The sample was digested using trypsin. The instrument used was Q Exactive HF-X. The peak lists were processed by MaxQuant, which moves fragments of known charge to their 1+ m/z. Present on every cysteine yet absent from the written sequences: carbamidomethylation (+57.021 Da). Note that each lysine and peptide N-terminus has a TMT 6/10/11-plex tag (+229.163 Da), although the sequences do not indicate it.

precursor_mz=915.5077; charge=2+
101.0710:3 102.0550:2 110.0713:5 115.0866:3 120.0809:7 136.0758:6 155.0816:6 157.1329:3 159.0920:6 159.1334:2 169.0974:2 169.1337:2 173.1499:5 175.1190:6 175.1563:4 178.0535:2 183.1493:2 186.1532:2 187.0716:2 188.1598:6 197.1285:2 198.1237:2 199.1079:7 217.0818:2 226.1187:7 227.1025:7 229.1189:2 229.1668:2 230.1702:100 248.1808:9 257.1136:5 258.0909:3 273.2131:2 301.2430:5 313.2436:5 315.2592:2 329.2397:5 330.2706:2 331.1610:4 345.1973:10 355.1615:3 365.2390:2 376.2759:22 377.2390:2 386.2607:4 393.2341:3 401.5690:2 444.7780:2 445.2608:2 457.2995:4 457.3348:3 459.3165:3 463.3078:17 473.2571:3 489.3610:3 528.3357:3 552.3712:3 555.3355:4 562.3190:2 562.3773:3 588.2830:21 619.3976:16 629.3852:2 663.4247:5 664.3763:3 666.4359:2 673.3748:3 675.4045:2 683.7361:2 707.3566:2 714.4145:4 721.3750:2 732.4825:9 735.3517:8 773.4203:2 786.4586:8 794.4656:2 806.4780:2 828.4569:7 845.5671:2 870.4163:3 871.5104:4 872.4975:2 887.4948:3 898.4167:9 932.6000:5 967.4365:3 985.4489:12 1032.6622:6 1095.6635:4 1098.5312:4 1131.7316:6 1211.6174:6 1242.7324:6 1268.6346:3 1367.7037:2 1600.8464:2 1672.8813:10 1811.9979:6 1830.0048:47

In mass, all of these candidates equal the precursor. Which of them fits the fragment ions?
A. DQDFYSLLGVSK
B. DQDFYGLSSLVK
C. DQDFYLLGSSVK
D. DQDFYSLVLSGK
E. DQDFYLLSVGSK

The answer is A, DQDFYSLLGVSK. Series b and y, matched ions: 19 for A, 9 for B, 11 for C, 13 for D and 13 for E.

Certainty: 99%
Ions assigned: 376.2759 is y1, 463.3078 is y2, 562.3773 is y3, 619.3976 is y4, 732.4825 is y5, 845.5671 is y6, 932.6000 is y7, 1095.6635 is y8, 1242.7324 is y9, 345.1973 is b1, 473.2571 is b2, 588.2830 is b3, 735.3517 is b4, 898.4167 is b5, 985.4489 is b6, 1098.5312 is b7, 1211.6174 is b8, 1268.6346 is b9, 1367.7037 is b10, 967.4365 is b6-H2O, 445.2608 is a2, 707.3566 is a4, 870.4163 is a5, 1830.0048 is parent, 101.0710 is imm. Q, 120.0809 is imm. F, 136.0758 is imm. Y, 230.1702 is intact tag